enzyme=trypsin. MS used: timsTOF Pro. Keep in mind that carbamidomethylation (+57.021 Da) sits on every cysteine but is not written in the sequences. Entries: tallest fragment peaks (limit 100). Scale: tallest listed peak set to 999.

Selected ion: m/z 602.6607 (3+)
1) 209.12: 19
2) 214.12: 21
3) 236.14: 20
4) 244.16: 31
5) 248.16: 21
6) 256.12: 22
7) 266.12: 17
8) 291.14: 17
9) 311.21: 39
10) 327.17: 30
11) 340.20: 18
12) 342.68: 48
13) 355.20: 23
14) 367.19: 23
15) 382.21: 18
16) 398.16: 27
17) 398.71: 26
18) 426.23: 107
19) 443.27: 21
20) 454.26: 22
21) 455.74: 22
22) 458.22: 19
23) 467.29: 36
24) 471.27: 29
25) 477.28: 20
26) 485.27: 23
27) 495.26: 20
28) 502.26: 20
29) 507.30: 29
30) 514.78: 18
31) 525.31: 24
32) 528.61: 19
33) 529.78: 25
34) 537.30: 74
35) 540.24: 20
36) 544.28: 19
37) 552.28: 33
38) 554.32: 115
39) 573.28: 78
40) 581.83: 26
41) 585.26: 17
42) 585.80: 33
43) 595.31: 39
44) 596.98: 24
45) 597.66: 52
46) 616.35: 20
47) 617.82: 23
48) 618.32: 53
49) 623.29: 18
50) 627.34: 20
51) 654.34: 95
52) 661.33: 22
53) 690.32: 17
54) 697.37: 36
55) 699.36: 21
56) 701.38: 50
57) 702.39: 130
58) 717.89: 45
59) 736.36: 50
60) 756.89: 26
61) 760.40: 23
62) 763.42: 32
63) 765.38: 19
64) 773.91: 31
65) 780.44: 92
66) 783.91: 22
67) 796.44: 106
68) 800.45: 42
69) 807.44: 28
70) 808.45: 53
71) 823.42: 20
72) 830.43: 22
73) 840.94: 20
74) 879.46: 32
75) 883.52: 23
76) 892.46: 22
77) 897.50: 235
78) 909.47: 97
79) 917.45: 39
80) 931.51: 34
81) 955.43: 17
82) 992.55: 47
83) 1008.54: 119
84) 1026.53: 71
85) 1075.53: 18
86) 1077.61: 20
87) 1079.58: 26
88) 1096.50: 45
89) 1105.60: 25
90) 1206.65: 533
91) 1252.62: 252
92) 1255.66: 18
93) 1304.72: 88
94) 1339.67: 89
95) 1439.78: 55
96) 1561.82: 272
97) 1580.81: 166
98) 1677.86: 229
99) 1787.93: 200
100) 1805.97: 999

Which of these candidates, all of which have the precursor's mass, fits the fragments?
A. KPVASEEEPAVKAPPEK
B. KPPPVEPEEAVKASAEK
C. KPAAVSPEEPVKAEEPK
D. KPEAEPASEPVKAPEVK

C.

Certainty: very strong
Explained peaks:
| m/z | ion |
|---|---|
| 244.16 | y2 |
| 342.68 | y6-17^2 |
| 355.20 | y3-18 |
| 426.23 | internal-PAAVS |
| 454.26 | internal-EPVK |
| 458.22 | internal-KAEE |
| 467.29 | b5 |
| 502.26 | y4 |
| 537.30 | b6-17 |
| 554.32 | b6 |
| 573.28 | y5 |
| 596.98 | prec-17^3 |
| 617.82 | y11-18^2 |
| 618.32 | y11-17^2 |
| 654.34 | internal-PVKAEE |
| 661.33 | y12-18^2 |
| 701.38 | y6 |
| 800.45 | y7 |
| 830.43 | b16^2 |
| 897.50 | y8 |
| 909.47 | b9 |
| 1008.54 | y9-18 |
| 1026.53 | y9 |
| 1105.60 | b11 |
| 1252.62 | y11 |
| 1304.72 | b13 |
| 1339.67 | y12 |
| 1580.81 | y15 |
| 1677.86 | y16 |